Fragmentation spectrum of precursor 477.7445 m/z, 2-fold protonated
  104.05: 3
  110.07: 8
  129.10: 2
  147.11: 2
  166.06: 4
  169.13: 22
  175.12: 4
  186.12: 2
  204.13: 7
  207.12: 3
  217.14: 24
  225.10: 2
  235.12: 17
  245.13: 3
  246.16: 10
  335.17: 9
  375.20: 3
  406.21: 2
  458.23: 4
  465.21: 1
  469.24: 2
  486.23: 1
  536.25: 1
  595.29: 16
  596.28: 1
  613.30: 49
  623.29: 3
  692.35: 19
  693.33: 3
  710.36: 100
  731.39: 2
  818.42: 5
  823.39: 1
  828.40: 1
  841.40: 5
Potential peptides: {"IMPHTEAR": "almost certain, 99%"}
Chemical formula: C40H67N13O12S; Calculated mass: 953.4753 Da; Precursor mass error: -0.9 ppm; Explained intensity: 80%
Fragment matches: 104.05: imm(M), 110.07: imm(H), 175.12: y1, 207.12: internal PH-CO, 217.14: a2, 235.12: internal PH, 245.13: b2, 246.16: y2, 375.20: y3, 458.23: y4-H2O, 465.21: internal PHTE, 536.25: internal PHTEA, 595.29: y5-H2O, 596.28: y5-NH3, 613.30: y5, 692.35: y6-H2O, 693.33: y6-NH3, 710.36: y6, 823.39: y7-H2O, 841.40: y7

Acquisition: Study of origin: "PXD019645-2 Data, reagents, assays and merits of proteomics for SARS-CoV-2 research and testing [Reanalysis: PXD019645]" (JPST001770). Protein cleavage by trypsin. The experiment used Orbitrap Fusion Lumos as its mass spectrometer.